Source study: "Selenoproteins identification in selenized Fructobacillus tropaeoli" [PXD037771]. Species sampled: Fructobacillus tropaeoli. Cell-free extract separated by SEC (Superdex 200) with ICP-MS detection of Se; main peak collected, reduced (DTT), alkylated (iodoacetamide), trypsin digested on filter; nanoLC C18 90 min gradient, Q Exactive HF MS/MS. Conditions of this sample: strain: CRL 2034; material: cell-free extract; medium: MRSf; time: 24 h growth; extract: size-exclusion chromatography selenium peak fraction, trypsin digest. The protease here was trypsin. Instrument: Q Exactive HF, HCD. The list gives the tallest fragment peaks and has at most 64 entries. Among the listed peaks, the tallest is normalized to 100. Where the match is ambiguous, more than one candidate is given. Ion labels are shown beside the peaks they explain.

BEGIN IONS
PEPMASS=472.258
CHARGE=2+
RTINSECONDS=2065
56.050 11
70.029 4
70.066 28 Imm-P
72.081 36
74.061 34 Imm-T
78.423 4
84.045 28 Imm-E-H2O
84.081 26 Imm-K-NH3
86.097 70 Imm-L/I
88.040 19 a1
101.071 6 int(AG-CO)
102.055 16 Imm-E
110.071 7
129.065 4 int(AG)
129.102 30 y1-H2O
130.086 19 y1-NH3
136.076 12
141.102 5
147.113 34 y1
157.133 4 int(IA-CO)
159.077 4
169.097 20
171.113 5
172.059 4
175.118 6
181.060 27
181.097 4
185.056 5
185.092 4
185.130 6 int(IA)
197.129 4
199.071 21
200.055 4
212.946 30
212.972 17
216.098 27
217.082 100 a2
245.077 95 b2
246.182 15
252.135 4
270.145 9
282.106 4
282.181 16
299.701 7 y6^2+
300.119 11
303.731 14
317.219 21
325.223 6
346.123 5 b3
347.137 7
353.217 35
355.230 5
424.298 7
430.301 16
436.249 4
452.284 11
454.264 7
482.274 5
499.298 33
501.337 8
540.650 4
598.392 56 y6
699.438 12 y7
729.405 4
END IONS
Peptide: DETLIAGPK (prob. 75%)
Precursor neutral mass: 942.501 Da